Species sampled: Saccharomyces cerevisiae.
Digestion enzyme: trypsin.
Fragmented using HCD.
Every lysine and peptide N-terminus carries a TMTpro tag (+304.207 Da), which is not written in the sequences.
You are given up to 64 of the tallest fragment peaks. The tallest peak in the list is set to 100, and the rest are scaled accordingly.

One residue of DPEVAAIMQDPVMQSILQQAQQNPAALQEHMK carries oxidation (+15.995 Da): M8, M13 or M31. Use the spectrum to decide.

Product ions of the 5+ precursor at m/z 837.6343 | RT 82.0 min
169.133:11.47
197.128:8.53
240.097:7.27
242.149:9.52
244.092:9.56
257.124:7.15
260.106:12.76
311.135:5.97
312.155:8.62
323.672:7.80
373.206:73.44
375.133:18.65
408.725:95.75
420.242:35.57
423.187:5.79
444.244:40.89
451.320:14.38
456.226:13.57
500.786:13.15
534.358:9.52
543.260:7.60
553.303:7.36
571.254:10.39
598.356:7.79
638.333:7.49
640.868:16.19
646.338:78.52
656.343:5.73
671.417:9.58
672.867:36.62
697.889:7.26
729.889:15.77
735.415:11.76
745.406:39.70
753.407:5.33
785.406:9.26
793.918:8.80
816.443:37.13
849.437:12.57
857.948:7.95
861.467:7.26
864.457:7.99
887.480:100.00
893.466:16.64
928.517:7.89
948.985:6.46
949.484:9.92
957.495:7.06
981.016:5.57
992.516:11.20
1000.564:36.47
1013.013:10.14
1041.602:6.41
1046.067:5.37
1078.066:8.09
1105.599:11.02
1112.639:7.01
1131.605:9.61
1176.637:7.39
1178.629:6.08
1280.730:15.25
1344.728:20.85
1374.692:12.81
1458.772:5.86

Localized to M31: DPEVAAIMQDPVMQSILQQAQQNPAALQEHM(ox)K. The fragment evidence, y9^2+ at 672.867, y13^2+ at 893.466 and y9 at 1344.728, agrees with M31 but not with M13. Checked against y9^2+ at 672.867, y13^2+ at 893.466 and y9 at 1344.728: M31 fits, no fit for M8.

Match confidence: 99%
Fragment annotation: internal PV-CO (169.133), internal PV (197.128), internal LQ (242.149), internal QD (244.092), internal QQ (257.124), internal MQ (260.106), internal DPV (312.155), internal MQD (375.133), b1 (420.242), y1 (451.320), internal PVMQ (456.226), y2-CH4SO (534.358), internal PVMQS (543.260), y6^2+ (553.303), y2 (598.356), y9-CH4SO^2+ (640.868), b3 (646.338), internal PVMQSI (656.343), y3-CH4SO (671.417), y9^2+ (672.867), y10-CH4SO^2+ (697.889), y10^2+ (729.889), y3 (735.415), b4 (745.406), y11-NH3^2+ (785.406), y11^2+ (793.918), b5 (816.443), y12-NH3^2+ (849.437), y12^2+ (857.948), y13-CH4SO^2+ (861.467), y4 (864.457), b6 (887.480), y13^2+ (893.466), y5-CH4SO (928.517), y14-NH3^2+ (948.985), y14-NH3^2+ isotope (949.484), y14^2+ (957.495), y5 (992.516), b7 (1000.564), y15-NH3^2+ (1013.013), y6-CH4SO (1041.602), y16-CH4SO^2+ (1046.067), y16^2+ (1078.066), y6 (1105.599), y7-CH4SO (1112.639), b8 (1131.605), y7 (1176.637), y9-CH4SO (1280.730), y9 (1344.728), b10 (1374.692), y10 (1458.772)